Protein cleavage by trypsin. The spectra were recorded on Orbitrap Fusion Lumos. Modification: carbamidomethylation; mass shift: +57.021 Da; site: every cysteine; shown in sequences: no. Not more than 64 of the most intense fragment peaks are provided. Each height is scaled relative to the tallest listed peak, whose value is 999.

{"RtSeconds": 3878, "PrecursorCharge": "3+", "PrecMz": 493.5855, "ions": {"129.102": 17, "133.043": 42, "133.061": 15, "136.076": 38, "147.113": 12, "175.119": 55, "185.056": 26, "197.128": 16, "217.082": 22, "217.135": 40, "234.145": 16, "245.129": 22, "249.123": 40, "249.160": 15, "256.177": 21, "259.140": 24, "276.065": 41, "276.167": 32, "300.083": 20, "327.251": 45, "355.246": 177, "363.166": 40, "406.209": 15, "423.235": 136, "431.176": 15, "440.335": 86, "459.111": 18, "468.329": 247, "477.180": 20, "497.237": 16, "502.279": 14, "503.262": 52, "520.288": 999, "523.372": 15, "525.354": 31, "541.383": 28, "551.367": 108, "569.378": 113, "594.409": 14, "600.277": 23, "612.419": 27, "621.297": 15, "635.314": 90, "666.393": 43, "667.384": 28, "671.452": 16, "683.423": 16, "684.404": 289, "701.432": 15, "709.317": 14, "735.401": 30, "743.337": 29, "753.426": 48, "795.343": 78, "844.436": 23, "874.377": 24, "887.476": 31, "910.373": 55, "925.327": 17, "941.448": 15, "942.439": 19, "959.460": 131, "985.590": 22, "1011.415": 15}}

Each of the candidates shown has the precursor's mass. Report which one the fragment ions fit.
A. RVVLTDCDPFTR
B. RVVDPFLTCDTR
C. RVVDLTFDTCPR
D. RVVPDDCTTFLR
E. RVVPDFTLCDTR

Best fit: A
How many b and y ions match? 15 for A, 4 for B, 5 for C, 3 for D and 4 for E.

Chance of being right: 99%
Matched peaks:
133.043 immonium C(cam)
175.119 y1
217.082 internal TD
217.135 internal PF-CO
245.129 internal PF
249.123 internal FT
256.177 b2
259.140 y2-NH3
276.065 internal DC
276.167 y2
327.251 a3
355.246 b3
406.209 y3-NH3
423.235 y3
440.335 a4
468.329 b4
502.279 y4-H2O
503.262 y4-NH3
520.288 y4
541.383 a5
551.367 b5-H2O
569.378 b5
635.314 y5
666.393 b6-H2O
667.384 b6-NH3
684.404 b6
795.343 y6
844.436 b7
910.373 y7
941.448 b8-H2O
942.439 b8-NH3
959.460 b8
1011.415 y8